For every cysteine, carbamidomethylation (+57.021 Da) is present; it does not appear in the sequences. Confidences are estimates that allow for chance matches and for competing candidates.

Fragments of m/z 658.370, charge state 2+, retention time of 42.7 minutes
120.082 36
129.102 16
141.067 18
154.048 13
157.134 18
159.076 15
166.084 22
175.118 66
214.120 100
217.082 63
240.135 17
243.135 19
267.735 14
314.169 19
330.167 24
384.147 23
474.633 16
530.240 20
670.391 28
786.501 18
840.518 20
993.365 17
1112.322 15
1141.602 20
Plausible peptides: {"SELEAVAATLRR": "probable"}
Molecular formula: C55H98N18O19
Calculated monoisotopic mass: 1314.7256 Da
Explained intensity: 47%
Cleavages seen: 4 of 11
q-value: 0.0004
Protein match: 5-methyltetrahydropteroyltriglutamate--homocysteine methyltransferase (metE, P9WK07)
Protein positions: 41-52
Observed mass: 1314.725 Da
Peaks accounted for:
120.082 36 ?
129.102 16 ?
141.067 18 ?
154.048 13 ?
157.134 18 ?
159.076 15 ?
166.084 22 ?
175.118 66 y1
214.120 100 ?
217.082 63 b2
240.135 17 ?
243.135 19 EL internal
267.735 14 ?
314.169 19 LEA internal
330.167 24 b3
384.147 23 ?
474.633 16 ?
530.240 20 b5
670.391 28 y6-NH3
786.501 18 y7
840.518 20 y8-NH3
993.365 17 ?
1112.322 15 ?
1141.602 20 b11

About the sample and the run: Taxon: Mycobacterium tuberculosis. Sample conditions: material: cells; medium: Middlebrook 7H9 with OADC; extract: whole-cell lysate, in-gel trypsin digest. Enzyme used for proteolysis: trypsin. Tandem mass spectra were obtained on Q Exactive.